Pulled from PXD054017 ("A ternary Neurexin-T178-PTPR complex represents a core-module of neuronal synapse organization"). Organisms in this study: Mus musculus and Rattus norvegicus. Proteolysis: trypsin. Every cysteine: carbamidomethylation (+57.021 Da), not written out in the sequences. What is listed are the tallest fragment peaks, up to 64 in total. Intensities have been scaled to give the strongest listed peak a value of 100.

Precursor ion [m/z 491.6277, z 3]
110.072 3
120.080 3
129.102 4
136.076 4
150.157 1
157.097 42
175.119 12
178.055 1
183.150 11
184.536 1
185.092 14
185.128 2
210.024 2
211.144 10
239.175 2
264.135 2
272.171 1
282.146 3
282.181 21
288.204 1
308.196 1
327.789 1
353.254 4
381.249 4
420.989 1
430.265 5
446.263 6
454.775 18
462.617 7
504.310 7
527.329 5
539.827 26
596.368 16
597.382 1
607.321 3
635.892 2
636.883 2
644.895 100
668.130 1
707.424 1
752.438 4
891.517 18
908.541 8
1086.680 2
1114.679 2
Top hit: SPPLAVPAGRPAALR (0.99)
Calculated mass: 1471.8623 Da; Error: -0.7 ppm; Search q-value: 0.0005; Precursor neutral mass: 1471.861 Da
Fragment annotation: 157.097 = a2 | 175.119 = y1 | 183.150 = internal-PL-CO | 185.092 = b2 | 185.128 = internal-LA | 211.144 = internal-PL | 264.135 = b3-H2O | 282.146 = b3 | 282.181 = internal-PLA | 288.204 = y2 | 308.196 = internal-PPL | 381.249 = internal-PLAV | 430.265 = y13+++ | 446.263 = y9-NH3++ | 454.775 = y9++ | 462.617 = y14+++ | 504.310 = y10++ | 527.329 = y5 | 539.827 = y11++ | 596.368 = y12++ | 644.895 = y13++ | 891.517 = y9-NH3 | 908.541 = y9